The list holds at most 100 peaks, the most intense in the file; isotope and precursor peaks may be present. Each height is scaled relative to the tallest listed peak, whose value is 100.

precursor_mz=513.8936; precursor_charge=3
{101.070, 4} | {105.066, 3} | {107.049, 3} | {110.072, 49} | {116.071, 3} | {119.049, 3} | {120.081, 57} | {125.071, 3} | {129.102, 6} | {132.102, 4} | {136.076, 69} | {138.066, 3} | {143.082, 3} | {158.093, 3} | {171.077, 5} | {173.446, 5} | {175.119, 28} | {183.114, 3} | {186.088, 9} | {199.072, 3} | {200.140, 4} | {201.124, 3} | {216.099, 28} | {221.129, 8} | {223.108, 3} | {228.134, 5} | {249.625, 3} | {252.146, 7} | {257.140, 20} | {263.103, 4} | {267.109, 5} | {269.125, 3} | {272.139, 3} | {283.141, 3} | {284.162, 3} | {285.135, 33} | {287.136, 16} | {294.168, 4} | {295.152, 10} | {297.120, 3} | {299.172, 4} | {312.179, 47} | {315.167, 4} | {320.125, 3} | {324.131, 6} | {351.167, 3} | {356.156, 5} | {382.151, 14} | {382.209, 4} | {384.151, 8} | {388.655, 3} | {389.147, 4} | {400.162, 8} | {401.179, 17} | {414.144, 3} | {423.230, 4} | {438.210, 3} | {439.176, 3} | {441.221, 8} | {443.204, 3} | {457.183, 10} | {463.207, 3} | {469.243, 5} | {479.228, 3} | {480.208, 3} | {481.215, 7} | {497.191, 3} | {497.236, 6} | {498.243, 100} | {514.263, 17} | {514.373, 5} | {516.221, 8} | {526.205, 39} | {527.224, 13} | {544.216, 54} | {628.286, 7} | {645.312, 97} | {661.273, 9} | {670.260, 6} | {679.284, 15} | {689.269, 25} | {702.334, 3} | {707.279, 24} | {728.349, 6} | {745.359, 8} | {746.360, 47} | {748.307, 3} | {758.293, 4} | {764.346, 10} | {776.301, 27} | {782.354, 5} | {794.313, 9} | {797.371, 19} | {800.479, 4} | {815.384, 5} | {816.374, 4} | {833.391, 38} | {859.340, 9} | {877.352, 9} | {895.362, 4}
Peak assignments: y1 +R at 175.119 | y2 +H at 312.179 | y3 +E at 441.221 | y4 +G at 498.243 | y4²⁺ at 249.625 | y5 +F at 645.312 | y6 +T at 746.360 | y7 +S at 833.391 | b2 +HF at 285.135 | b3 +D at 400.162 | b4 +G at 457.183 | b5 +S at 544.216 | b6 +Y at 707.279 | b7 +S at 794.313 | b8 +T at 895.362 | y1-NH3 at 158.093 | y2-H2O at 294.168 | y2-NH3 at 295.152 | y4-NH3 at 481.215 | y5-NH3 at 628.286 | y6-H2O at 728.349 | y7-H2O at 815.384 | b3-H2O at 382.151 | b4-H2O at 439.176 | b5-H2O at 526.205 | b6-H2O at 689.269 | b7-H2O at 776.301 | b7-H2O²⁺ at 388.655 | b8-H2O at 877.352 | a2 at 257.140 | a5 at 516.221 | a6 at 679.284 | internal FD at 263.103 | internal EH at 267.109 | internal FDG at 320.125 | internal GEH at 324.131 | imm(H) at 110.072 | imm(F) at 120.081 | imm(Y) at 136.076
Best hit: HFDGSYSTFGEHR (near certain)
Modifications: none | Calculated mass: 1538.6539 Da | Cleavages seen: 11 of 12 | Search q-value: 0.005 | Protein: Alpha-2-macroglobulin (A2M, Q7SIH1) | Taxon: Bos taurus | Precursor neutral mass: 1538.659 Da | Residues the ladder does not order: H1-F2

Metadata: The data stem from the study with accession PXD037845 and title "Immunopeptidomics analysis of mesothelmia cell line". The sample was prepared from Homo sapiens. Protease treatment was omitted before the peptides were measured. Measured on Orbitrap Fusion.